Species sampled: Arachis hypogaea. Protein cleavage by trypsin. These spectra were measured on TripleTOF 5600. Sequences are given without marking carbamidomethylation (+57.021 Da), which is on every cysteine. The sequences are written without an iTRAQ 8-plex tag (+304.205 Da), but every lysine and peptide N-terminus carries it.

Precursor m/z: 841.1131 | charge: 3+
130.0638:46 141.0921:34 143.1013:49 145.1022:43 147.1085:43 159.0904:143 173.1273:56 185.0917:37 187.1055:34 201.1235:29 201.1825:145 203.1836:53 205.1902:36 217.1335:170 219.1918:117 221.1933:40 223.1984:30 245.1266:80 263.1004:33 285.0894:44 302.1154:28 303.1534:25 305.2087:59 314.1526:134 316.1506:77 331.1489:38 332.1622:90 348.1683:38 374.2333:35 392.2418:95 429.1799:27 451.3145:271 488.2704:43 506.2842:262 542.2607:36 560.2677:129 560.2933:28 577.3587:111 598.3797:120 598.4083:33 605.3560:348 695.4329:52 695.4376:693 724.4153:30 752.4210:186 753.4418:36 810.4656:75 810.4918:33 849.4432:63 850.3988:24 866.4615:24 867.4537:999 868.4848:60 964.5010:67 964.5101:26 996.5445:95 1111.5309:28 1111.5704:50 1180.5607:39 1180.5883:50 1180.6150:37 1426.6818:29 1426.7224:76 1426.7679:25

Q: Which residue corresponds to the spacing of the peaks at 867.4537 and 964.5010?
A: Difference 97.0473, in line with proline (P) (residue mass 97.0528).

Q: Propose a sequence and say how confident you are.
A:
1. SNVFDPFSLDVWDPFK [very high, 99%]

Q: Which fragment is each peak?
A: W immonium (159.0904); internal-SL-CO (173.1273); internal-SL (201.1235); internal-PF-CO (217.1335); internal-PF (245.1266); internal-FD (263.1004); internal-WD (302.1154); internal-SLD (316.1506); internal-PFS (332.1622); b1 (392.2418); y1 (451.3145); b2-H2O (488.2704); b2 (506.2842); internal-PFSLD (560.2677); a3 (577.3587); y2 (598.3797); b3 (605.3560); y3 (695.4376); b4 (752.4210); y4 (810.4656); b5-H2O (849.4432); b5 (867.4537); b6 (964.5010); y5 (996.5445); b7 (1111.5704); b8-H2O (1180.5883); b10 (1426.7224)

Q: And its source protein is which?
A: SHSP domain-containing protein (Ahy_A03g011527, A0A445DQZ7), residues 13 to 28 (other genes whose proteins hold it: 1).

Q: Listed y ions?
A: y1, y2, y3, y4 and y5.